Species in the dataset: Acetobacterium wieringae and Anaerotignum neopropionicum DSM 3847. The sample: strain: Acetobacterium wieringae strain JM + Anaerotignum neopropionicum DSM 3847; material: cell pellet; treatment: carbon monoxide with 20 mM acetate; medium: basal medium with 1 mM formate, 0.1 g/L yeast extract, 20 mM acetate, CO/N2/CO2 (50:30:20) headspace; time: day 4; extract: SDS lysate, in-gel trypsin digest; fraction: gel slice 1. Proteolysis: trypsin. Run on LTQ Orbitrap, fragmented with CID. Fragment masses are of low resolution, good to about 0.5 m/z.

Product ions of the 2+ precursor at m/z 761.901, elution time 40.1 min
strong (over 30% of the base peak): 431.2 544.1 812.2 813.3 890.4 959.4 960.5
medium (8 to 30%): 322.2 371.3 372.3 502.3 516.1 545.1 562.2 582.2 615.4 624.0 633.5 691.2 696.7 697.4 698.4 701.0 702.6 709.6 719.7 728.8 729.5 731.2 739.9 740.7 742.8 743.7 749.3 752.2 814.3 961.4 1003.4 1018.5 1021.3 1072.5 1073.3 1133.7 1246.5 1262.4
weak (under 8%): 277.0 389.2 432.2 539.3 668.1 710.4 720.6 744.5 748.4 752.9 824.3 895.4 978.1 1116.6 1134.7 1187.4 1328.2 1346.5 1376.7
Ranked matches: {"LYLDGAMGSLLQNK": "99%"}
Elemental formula: C67H111N17O21S
Calculated monoisotopic mass: 1521.7861 Da
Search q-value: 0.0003
Precursor neutral mass: 1521.787 Da
Residues whose order the peaks leave open: L1-Y2, L3-D4, M7-S9, Q12-N13
Fragment annotation:
m/z 277.0: b2
m/z 389.2: y3
m/z 502.3: y4
m/z 544.1: b5-H2O
m/z 545.1: b5-H2O iso1
m/z 562.2: b5
m/z 615.4: y5
m/z 624.0: y12 2+
m/z 752.9: precursor-H2O 2+
m/z 890.4: y8
m/z 961.4: y9
m/z 1003.4: b10-H2O
m/z 1018.5: y10
m/z 1246.5: y12
m/z 1376.7: b13